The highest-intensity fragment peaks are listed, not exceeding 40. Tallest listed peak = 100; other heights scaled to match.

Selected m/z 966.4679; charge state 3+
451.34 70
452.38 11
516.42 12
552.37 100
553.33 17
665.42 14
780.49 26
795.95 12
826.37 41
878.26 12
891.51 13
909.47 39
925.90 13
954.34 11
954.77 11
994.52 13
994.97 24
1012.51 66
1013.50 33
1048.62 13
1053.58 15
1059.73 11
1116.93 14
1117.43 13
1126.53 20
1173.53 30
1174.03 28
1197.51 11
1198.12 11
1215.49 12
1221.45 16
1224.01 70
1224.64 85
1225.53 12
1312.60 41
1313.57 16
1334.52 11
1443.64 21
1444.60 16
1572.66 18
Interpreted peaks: 451.34 y1 +K(+304.21), 552.37 y2 +T, 665.42 y3 +L, 780.49 y4 +D, 909.47 y5 +E, 826.37 b4, 1012.51 b6 +SV, 1126.53 b7 +N, 1312.60 b8 +W, 1443.64 b9 +M, 1572.66 b10 +E, 994.97 b14++, 1059.73 b15++ +E, 1116.93 b16++ +D, 1173.53 b17++ +L, 1224.01 b18++ +T, 891.51 y5-H2O, 994.52 b6-H2O, 1215.49 b18-H2O++ or b18-NH3++, 452.38 y1 M+1, 553.33 y2 M+1, 1013.50 b6 M+1, 1313.57 b8 M+1, 1444.60 b9 M+1
Sequences that fit:
- (+304.21)-GDWYSVNWMEDSDVEDLTK(+304.21), 0.99
Chemical formula: C116[13C]14H191N25[15N]4O43S; Mass error: +3.3 ppm; Bond coverage: 11 of 18; Protein: Legumain (LGMN, G7MZ11); Order not fixed by the main ion series: G1-Y4, S5-V6, D11-V14

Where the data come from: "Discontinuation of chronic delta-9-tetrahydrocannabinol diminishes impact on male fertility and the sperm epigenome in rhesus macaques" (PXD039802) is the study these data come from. Material from Macaca mulatta was analysed. The sample: run type: fraction series; material: seminal fluid; mixed conditions: pre-THC, moderate THC, heavy THC and post-discontinuation samples plus pooled reference. Proteins were digested with trypsin. Acquired on Orbitrap Fusion. Low-resolution MS/MS; allow 0.5 m/z on fragment masses.